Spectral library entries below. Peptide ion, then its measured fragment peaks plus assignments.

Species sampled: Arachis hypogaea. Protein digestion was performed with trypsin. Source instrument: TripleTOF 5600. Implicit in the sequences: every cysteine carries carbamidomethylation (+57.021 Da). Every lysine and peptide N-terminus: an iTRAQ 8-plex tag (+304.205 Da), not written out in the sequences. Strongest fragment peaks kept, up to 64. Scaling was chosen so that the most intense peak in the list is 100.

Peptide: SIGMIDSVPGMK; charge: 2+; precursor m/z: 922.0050
138.05 15
139.09 18
141.09 29
143.11 24
145.10 38
147.11 24
159.10 20
160.10 18
161.11 20
163.10 26
201.18 64
203.18 24
219.20 62
223.20 18
255.09 17
258.13 14
259.09 20
305.21 47
323.22 24
362.21 22
369.20 15
374.23 29
392.24 49 b1
432.22 14
434.27 14
440.22 14
451.29 14
451.32 80 y1
487.31 28 b2-H2O
505.32 40
518.24 26
544.33 14
548.35 27
548.38 37
549.38 15
562.34 34 b3
639.36 15
693.39 31 b4
736.41 100
736.44 75 y4
736.47 18
737.41 14
806.46 35 b5
822.39 14
832.41 18
896.48 19
912.94 13
990.53 20 b7-H2O
1008.53 27 b7
1009.52 22
1019.53 16 y7-H2O
1037.54 22
1079.56 16
1089.59 26 b8-H2O
1090.54 20
1090.62 14
1107.62 42 b8
1108.58 42
1150.59 15
1231.19 14
1281.70 15 y9
1338.69 31 y10
1536.82 14
1624.82 22
Match probability: 0.99

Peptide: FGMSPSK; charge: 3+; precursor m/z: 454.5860
104.05 9 immonium M
110.07 3
129.10 3
139.09 6
141.10 12
143.10 18
145.11 20
147.11 10
149.12 3
153.11 10
157.10 16
159.10 4
161.11 4
163.11 4
185.09 8 int SP
187.13 3
189.07 3
201.18 46
203.18 11
205.19 9
215.12 3
219.08 5 int MS
219.19 30
221.20 9
223.20 4
233.13 4
243.12 4
259.10 3
291.12 3
302.15 5
304.22 4
305.21 19 whole tag
404.28 3
424.28 16 a1
424.30 3
451.31 37 y1
451.34 7
452.28 56 b1
481.30 5 a2
508.30 5
509.30 100 b2
509.32 45
520.34 5 y2-H2O
538.34 45 y2
538.36 27
548.33 10
548.35 6
564.34 3
612.33 11
612.35 13 a3
612.37 4
635.40 23
635.40 16 y3
640.34 27 b3
640.36 17
699.36 5
699.39 3
699.40 3
709.36 11 b4-H2O
722.44 4 y4
727.34 3
727.37 8 b4
727.40 5
778.42 5
Match probability: 0.99

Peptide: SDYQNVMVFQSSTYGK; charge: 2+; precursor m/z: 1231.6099
141.10 41
143.10 35
145.10 23
147.11 23
201.18 84
219.19 88
305.21 29 whole tag
344.14 17
374.23 19
392.24 35 b1
404.27 18
433.27 18
451.32 77 y1
507.26 100 b2
507.29 47
508.34 82 y2
527.26 17
642.33 19
645.45 15
654.37 13 y3-NH3
655.41 17
656.43 13
670.33 41 b3
671.39 65
685.43 19
770.40 31 a4
772.45 25 y4
779.46 17
798.39 72 b4
841.43 18
859.48 19 y5
862.45 18
911.44 23
912.42 100 b5
927.42 23
946.51 58 y6
947.49 19
983.52 23
993.49 19 b6-H2O
994.46 23
1011.46 59
1011.53 98
1012.50 47
1031.60 20
1074.55 19
1142.50 53
1142.56 77 b7
1221.60 82
1221.67 70
1223.13 86 p-NH3++
1241.59 99
1320.67 23
1320.76 23
1321.72 47
1360.72 23
1388.71 49 b9
1450.72 23
1451.74 84 y10
1738.97 63
Match probability: 0.99